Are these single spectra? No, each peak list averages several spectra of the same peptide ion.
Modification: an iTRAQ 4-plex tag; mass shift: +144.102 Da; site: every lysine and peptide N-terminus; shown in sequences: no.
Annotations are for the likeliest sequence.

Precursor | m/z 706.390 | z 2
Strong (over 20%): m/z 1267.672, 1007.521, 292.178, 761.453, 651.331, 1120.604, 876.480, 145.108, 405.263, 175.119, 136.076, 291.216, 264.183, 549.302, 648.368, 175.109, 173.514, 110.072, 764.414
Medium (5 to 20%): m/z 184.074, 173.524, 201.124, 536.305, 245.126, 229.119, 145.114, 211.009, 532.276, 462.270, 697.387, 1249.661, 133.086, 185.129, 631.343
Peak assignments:
- 1007.52: y9
- 292.18: b1
- 761.45: y7
- 651.33: b4
- 1120.60: y10
- 876.48: y8
- 145.11: whole tag
- 405.26: b2
- 175.12: y1
- 264.18: a1
- 549.30: y5
- 648.37: y6
- 764.41: b5
- 201.12: int. SL
- 536.31: b3
- 245.13: y2-NH3
- 229.12: int. DL
- 532.28: y5-NH3
- 462.27: y4
- 697.39: parent-H2O++
- 631.34: y6-NH3
Top hit: FIMDLVSSLSR
Confidence: 99%
PTMs: only the fixed ones
Chemical formula: C60[13C]3H106N15[15N]O18S
Backbone bonds with an ion: 8 of 10
Order not fixed by the main ion series: S8-S10

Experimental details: The sample derives from Plasmodium falciparum. Precursor fragmentation: HCD.